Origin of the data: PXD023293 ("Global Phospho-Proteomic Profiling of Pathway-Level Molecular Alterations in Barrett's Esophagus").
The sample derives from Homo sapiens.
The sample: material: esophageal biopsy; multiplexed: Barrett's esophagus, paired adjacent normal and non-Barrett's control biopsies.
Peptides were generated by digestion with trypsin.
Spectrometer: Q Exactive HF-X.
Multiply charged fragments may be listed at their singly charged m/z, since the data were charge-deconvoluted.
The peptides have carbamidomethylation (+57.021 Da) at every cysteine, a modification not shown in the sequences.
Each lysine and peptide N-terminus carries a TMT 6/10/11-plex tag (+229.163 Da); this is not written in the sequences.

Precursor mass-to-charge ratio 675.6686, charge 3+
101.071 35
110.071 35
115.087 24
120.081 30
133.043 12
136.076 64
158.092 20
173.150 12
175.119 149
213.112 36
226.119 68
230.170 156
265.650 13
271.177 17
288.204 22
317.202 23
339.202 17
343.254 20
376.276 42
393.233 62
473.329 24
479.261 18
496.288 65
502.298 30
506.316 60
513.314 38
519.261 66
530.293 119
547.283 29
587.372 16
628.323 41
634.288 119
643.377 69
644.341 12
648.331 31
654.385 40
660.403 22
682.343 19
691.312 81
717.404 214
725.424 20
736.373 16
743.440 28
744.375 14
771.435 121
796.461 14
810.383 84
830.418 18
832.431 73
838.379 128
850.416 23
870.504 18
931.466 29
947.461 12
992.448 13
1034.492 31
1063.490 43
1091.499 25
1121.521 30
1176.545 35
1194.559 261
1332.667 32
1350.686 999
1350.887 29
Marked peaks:
m/z 101.07: Imm-Q
m/z 110.07: Imm-H
m/z 133.04: Imm-C(cam)
m/z 136.08: Imm-Y
m/z 158.09: y1-NH3
m/z 175.12: y1
m/z 230.17: intact tag
m/z 265.65: b2++
m/z 271.18: y2-NH3
m/z 288.20: y2
m/z 393.23: b1
m/z 502.30: a2
m/z 530.29: b2
m/z 628.32: y5-CH4SO
m/z 643.38: b3
m/z 743.44: a4
m/z 771.44: b4
m/z 830.42: y7-CH4SO
m/z 870.50: b5
m/z 931.47: y8-CH4SO
m/z 1091.50: y9-CH4SO
What it could be:
1) YHIQVCTTTPCM[Oxidation]LR | 99%
Modifications: oxidation on M12
Error: -0.2 ppm
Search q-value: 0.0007
Protein match: NADH dehydrogenase [ubiquinone] flavoprotein 2, mitochondrial (NDUFV2, P19404)
Protein's organism: Homo sapiens
Precursor neutral mass: 2023.984 Da
Residues the ladder does not order: C6-M12